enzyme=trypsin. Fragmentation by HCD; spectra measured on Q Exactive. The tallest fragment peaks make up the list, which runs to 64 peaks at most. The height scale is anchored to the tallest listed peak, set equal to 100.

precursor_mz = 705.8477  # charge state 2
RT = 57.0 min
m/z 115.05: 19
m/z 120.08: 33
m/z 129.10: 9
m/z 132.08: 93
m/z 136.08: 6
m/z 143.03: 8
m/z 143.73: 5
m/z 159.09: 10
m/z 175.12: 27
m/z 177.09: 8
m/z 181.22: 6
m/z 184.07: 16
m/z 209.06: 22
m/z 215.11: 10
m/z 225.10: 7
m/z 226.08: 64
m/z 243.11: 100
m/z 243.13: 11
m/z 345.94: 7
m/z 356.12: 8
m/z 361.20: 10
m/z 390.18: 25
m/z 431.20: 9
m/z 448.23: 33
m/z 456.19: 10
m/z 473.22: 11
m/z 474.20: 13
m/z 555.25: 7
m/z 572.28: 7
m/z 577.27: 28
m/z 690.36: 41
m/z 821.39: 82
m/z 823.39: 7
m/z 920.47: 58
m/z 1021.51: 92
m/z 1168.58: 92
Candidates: {"NQFTVMLESWR": "99%"}
Modifications: none
Calculated monoisotopic mass: 1409.6762 Da
Error: +3.3 ppm
Matched intensity: 77%
Matched peaks:
120.08: imm F
159.09: imm W
175.12: y1
215.11: a2
225.10: b2-H2O
226.08: b2-NH3
243.11: b2
243.13: LE internal
361.20: y2
390.18: b3
431.20: y3-NH3
448.23: y3
473.22: b4-H2O
474.20: b4-NH3
572.28: b5-H2O
577.27: y4
690.36: y5
821.39: y6
920.47: y7
1021.51: y8
1168.58: y9